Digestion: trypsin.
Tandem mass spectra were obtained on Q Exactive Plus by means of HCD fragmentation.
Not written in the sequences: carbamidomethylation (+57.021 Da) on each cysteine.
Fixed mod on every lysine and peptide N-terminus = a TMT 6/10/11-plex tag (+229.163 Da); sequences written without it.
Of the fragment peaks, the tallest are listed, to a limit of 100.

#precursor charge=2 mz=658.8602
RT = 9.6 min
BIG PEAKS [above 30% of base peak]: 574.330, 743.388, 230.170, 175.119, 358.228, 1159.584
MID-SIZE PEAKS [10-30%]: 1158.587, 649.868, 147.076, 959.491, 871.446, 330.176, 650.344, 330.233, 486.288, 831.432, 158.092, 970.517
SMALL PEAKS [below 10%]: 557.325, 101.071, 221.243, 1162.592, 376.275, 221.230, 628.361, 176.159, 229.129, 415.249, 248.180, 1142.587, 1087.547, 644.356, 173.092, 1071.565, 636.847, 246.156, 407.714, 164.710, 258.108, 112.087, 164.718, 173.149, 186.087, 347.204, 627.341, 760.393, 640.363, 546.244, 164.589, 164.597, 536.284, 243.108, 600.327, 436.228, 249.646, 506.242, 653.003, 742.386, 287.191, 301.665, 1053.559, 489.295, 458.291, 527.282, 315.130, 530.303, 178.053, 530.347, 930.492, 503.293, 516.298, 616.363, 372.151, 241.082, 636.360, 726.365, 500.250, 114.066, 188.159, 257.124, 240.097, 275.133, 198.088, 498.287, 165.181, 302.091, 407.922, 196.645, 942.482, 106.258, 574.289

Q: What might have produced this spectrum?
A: QQAADAGVTAR (confidence 0.99)

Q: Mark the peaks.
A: 175.119 [y1] | 246.156 [y2] | 347.204 [y3] | 503.293 [y5] | 574.330 [y6] | 760.393 [y8] | 831.432 [y9] | 959.491 [y10] | 358.228 [b1] | 486.288 [b2] | 557.325 [b3] | 628.361 [b4] | 743.388 [b5] | 871.446 [b7] | 970.517 [b8] | 1071.565 [b9] | 158.092 [y1-17] | 229.129 [y2-17] | 330.176 [y3-17] | 742.386 [y8-18] | 726.365 [b5-17] | 1053.559 [b9-18] | 330.233 [a1] | 458.291 [a2] | 650.344 [p-17^2] | 173.092 [TA internal] | 258.108 [AAD internal] | 315.130 [ADAG internal] | 101.071 [imm Q] | 112.087 [imm R-17] | 230.170 [intact tag]

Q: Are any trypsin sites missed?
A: It has none.

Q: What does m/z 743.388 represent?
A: That's b5 at m/z 743.388, in other words the first 5 residues (QQAAD), charge 1+.

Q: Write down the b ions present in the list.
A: b1, b2, b3, b4, b5, b7, b8 and b9.

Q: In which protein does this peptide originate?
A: histidine kinase (DQK91_03670, A0A6P1ZJK5), residues 466 to 476 (other genes whose proteins hold it: 1).